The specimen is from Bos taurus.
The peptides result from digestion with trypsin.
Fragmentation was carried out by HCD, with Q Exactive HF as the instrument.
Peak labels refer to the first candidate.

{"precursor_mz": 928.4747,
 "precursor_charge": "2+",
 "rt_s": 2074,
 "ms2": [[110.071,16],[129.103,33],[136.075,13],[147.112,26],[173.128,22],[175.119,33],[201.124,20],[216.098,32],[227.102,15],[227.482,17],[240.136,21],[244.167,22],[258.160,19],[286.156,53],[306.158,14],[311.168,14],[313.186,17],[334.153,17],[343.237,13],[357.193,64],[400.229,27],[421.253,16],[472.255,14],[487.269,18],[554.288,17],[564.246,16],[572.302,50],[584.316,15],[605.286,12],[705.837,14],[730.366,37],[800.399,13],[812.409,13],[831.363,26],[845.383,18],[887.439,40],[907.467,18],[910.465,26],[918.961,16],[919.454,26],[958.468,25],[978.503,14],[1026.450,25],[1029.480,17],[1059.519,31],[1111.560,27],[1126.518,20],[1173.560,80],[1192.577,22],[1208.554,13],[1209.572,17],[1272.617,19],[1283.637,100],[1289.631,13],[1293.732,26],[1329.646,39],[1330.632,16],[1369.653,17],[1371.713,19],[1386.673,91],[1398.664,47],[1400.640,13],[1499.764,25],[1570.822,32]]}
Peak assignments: y1 +R at 175.119; y3 +PQ at 400.229; y4 +S at 487.269; y7 +QNA at 800.399; y8 +S at 887.439; y9 +A at 958.468; y10 +T at 1059.519; y11 +N at 1173.560; y12 +V at 1272.617; y13 +G at 1329.646; y14 +G at 1386.673; y15 +L at 1499.764; y16 +A at 1570.822; b2 +VW at 286.156; b3 +A at 357.193; b6 +LGG at 584.316; y14-NH3 at 1369.653; a2 at 258.160; prec-H2O²⁺ at 919.454; internal NT at 216.098
ID: VWALGGVNTASQNASPQR
Match probability: 99%
Close rivals: none close
Formula: C79H126N26O26 | Explained intensity: 42% | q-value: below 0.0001 | Protein's organism: Bos taurus